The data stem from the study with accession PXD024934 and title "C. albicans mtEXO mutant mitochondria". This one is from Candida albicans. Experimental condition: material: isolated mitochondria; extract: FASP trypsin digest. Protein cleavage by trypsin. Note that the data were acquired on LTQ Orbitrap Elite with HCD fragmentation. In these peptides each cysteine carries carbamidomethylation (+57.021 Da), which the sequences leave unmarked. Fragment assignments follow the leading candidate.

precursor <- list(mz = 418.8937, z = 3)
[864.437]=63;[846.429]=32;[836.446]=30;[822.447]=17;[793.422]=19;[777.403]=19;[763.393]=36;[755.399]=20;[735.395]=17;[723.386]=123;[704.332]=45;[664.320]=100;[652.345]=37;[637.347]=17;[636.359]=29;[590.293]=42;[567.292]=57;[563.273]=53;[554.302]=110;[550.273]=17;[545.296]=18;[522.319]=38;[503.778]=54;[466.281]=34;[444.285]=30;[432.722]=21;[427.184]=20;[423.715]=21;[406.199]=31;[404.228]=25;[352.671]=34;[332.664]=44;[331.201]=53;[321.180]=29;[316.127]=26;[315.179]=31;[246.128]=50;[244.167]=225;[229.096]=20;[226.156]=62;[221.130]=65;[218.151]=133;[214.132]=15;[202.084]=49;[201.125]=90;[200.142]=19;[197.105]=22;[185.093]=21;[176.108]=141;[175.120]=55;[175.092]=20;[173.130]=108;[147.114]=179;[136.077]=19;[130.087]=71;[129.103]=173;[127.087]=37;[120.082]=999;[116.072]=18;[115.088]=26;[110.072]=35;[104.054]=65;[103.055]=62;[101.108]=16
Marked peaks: 120.082 immonium F | 244.167 y_2 | 147.114 y_1 | 129.103 y_1-H2O | 554.302 y_10²⁺ | 173.130 int LS-CO | 201.125 int LS | 130.087 y_1-NH3 | 221.130 a_2 | 226.156 y_2-H2O | 503.778 y_9²⁺ | 331.201 y_3 | 110.072 immonium H | 315.179 int TGR | 406.199 b_7²⁺ | 444.285 y_4 | 185.093 int SP | 793.422 y_7 | 545.296 y_10-H2O²⁺ | 101.108 immonium K | 214.132 y_4-NH3²⁺
Proposed peptide: FTGRPHDLSPK, almost certain
Modified residues: none
Chemical formula: C56H87N17O16
Cleavages seen: 7 of 10
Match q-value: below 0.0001
Protein: Holocytochrome c-type synthase (CYC3, A0A1D8PN32)
Organism: Candida albicans
Neutral mass: 1253.659 Da
Order taken from the database: G3-R4, P5-D7